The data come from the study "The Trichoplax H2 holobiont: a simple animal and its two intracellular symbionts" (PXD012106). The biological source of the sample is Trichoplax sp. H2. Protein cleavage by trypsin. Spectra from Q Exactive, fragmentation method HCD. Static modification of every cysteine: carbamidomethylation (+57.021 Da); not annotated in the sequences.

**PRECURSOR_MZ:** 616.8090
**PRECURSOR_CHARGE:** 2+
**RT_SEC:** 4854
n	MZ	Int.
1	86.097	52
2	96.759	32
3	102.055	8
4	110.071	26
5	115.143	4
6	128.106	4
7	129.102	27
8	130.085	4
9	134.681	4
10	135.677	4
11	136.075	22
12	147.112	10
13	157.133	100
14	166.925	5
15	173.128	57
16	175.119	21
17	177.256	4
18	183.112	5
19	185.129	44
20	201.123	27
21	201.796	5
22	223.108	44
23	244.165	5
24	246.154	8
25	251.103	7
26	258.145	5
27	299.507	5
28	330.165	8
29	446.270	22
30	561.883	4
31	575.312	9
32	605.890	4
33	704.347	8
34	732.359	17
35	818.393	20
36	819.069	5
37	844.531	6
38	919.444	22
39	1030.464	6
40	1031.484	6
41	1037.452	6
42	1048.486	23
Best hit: AIETNEESLAR 99%
PTMs: none
Theoretical neutral mass: 1231.6044 Da
Mass error: -0.8 ppm
Intensity explained: 62%
Cleavages seen: 8 of 10
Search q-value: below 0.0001
Protein: Caprin-1 dimerization domain-containing protein (TRIADDRAFT_62347, B3SDI8)
Location: 21-31
Residues whose order the peaks leave open: A1-I2, S8-L9
Peaks accounted for:
| m/z | ion |
|---|---|
| 157.133 | a2 |
| 173.128 | int SL-CO |
| 86.097 | imm L/I |
| 185.129 | b2 |
| 201.123 | int SL |
| 1048.486 | y9 |
| 446.270 | y4 |
| 919.444 | y8 |
| 175.119 | y1 |
| 818.393 | y7 |
| 575.312 | y5 |
| 704.347 | y6 |
| 330.165 | int ESL |
| 102.055 | imm E |
| 246.154 | y2 |
| 1030.464 | y9-H2O |
| 183.112 | int SL-H2O |